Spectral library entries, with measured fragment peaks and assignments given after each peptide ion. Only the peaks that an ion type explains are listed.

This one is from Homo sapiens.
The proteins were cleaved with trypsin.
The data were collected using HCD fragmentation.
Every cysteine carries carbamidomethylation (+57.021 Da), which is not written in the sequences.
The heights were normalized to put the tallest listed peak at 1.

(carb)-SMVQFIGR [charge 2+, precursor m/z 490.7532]
620.350|1.00 "y5"
719.418|0.59 "y6"
244.074|0.47 "b2-H2O"
262.085|0.24 "b2"
232.140|0.23 "y2"
603.322|0.21 "y5-NH3"
345.224|0.16 "y3"
228.134|0.14 "int. VQ"
361.152|0.13 "b3"
850.461|0.10 "y7"
333.158|0.05 "a3"
215.113|0.04 "y2-NH3"
328.198|0.02 "y3-NH3"
234.090|0.02 "a2"
359.174|0.02 "int. MVQ"
276.133|0.02 "int. QF"
Probability: 0.99

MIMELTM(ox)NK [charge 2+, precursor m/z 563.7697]
217.138|1.00 "a2"
882.410|0.46 "y7"
245.133|0.40 "b2"
622.325|0.20 "y5"
751.368|0.18 "y6"
509.244|0.16 "y4"
818.414|0.16 "y7-CH4SO"
261.092|0.08 "int. ME"
374.177|0.04 "int. IME"
408.195|0.04 "y3"
995.486|0.03 "y8"
261.159|0.03 "y2"
558.325|0.03 "y5-CH4SO"
129.103|0.02 "y1-H2O"
147.114|0.01 "y1"
Probability: 0.99

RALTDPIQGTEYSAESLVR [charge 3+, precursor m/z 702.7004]
940.469|1.00 "y17++ isotope"
557.304|0.99 "b5"
924.477|0.97 "y8"
767.442|0.84 "b7"
761.414|0.77 "y7"
939.968|0.68 "y17++"
654.352|0.61 "b6"
1211.584|0.41 "y11"
895.500|0.35 "b8"
175.119|0.35 "y1"
674.376|0.34 "y6"
1053.531|0.34 "y9"
327.682|0.28 "b6++"
603.347|0.27 "y5"
474.306|0.26 "y4"
1182.607|0.13 "b11"
1193.580|0.13 "y11-H2O"
739.447|0.13 "a7"
1339.655|0.12 "y12"
597.301|0.12 "y11-H2O++"
274.188|0.11 "y2"
Probability: 0.99